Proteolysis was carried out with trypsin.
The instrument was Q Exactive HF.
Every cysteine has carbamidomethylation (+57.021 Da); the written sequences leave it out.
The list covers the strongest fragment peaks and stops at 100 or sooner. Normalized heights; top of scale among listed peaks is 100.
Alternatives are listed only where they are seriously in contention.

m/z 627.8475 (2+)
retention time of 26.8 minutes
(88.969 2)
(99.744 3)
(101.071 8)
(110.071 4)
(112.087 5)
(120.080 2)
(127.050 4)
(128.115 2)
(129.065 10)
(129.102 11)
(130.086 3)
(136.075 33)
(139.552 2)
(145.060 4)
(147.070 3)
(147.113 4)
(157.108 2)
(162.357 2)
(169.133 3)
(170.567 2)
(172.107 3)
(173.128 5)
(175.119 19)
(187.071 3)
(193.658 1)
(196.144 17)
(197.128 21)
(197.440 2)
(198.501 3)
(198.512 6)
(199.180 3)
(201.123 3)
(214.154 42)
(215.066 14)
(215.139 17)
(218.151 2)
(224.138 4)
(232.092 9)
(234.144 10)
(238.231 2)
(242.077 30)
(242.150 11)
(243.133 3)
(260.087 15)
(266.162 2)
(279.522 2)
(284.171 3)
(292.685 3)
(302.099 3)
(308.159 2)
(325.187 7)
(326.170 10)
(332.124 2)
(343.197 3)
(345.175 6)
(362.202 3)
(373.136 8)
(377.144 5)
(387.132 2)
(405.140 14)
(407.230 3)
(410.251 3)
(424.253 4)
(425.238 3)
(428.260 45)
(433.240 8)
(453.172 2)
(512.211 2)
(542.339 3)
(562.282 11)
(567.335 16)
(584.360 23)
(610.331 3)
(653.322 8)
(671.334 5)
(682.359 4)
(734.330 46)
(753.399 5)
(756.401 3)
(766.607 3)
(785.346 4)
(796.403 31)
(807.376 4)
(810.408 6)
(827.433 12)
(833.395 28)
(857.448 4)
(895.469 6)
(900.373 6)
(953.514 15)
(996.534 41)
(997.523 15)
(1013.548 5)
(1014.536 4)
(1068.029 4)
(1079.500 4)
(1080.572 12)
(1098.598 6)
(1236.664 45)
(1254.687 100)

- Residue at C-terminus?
  R (arginine).

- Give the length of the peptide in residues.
  Length: 11 residues.

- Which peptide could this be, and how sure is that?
  QITVNDRPVGR (confident, 99%)

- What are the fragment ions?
  prec+ (1254.687), y4+ (428.260), a2+ (214.154), y7-NH3+ (796.403), y5+ (584.360), y1+ (175.119), y5-NH3+ (567.335), b10+ (1080.572), b7+ (827.433), b2+ (242.150), b3-NH3+ (326.170), b6-H2O+ (653.322), a1+ (101.071), b3-H2O+ (325.187), y8-NH3+ (895.469), b7-NH3+ (810.408), b6+ (671.334), R-NH3 immonium (112.087), y9+ (1013.548), b4-H2O+ (424.253), y6-NH3+ (682.359), b2-H2O+ (224.138), y4-H2O+ (410.251), y5-NH3++ (284.171), b3+ (343.197), y5++ (292.685), b4-NH3+ (425.238), y1-H2O+ (157.108)

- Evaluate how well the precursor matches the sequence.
  A theoretical m/z of 627.8493 puts the error at -2.9 ppm.

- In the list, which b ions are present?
  b2, b3, b6, b7 and b10.